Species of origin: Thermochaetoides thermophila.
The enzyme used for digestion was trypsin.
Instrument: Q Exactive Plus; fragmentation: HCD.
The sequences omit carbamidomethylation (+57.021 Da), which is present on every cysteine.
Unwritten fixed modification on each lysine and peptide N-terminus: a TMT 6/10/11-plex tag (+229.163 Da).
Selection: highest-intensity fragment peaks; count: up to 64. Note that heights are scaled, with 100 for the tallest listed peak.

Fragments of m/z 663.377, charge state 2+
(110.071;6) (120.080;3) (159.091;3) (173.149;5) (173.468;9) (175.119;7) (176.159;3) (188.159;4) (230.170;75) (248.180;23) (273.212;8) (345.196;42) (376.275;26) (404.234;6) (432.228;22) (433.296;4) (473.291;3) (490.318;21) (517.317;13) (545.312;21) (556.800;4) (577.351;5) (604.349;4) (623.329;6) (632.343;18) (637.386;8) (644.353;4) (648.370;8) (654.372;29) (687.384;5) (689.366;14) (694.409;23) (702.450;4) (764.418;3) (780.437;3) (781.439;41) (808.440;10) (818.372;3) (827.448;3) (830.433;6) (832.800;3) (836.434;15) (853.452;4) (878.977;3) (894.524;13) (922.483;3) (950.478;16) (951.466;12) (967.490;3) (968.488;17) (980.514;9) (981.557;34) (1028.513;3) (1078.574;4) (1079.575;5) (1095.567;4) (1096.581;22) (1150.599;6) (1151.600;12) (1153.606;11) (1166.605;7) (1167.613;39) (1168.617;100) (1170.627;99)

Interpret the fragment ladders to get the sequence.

Given a precursor m/z of 663.377 and a charge of 2+, the neutral mass equals 1324.739 Da.

y fragments, read from the C-terminus, starting with one water and one proton (19.018):
y1 376.275: +357.257 = K(+229.16)
y2 490.318: +114.043 = N
y3 637.386: +147.068 = F
y4 694.409: +57.023 = G
y5 781.439: +87.030 = S
y6 894.524: +113.085 = L/I
y7 981.557: +87.033 = S
MH+ - last y ion: 344.19 = D with the terminal +229.16

b series from the N-terminal end, starting value H+ (1.007):
b1 345.196: +344.189 = D with the terminal +229.16
b2 432.228: +87.032 = S
b3 545.312: +113.084 = L/I
b4 632.343: +87.031 = S
b5 689.366: +57.023 = G
b6 836.434: +147.068 = F
b7 950.478: +114.044 = N
Interval from the last b ion to the full peptide (MH+ less H2O): 357.26 = K(+229.16)

Spectrum assigned to DSLSGFNK (calc. 1324.739 Da). Telling L from I takes more than these masses.

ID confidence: very strong, 99%
Explained peaks: 230.170 [tag ion] | 345.196 [b1] | 781.439 [y5] | 981.557 [y7] | 654.372 [precursor-H2O++] | 376.275 [y1] | 694.409 [y4] | 432.228 [b2] | 490.318 [y2] | 545.312 [b3] | 632.343 [b4] | 950.478 [b7] | 836.434 [b6] | 689.366 [b5] | 894.524 [y6] | 517.317 [a3] | 808.440 [a6] | 637.386 [y3] | 404.234 [a2] | 604.349 [a4] | 473.291 [y2-NH3] | 922.483 [a7] | 764.418 [y5-NH3] | 120.080 [F immonium]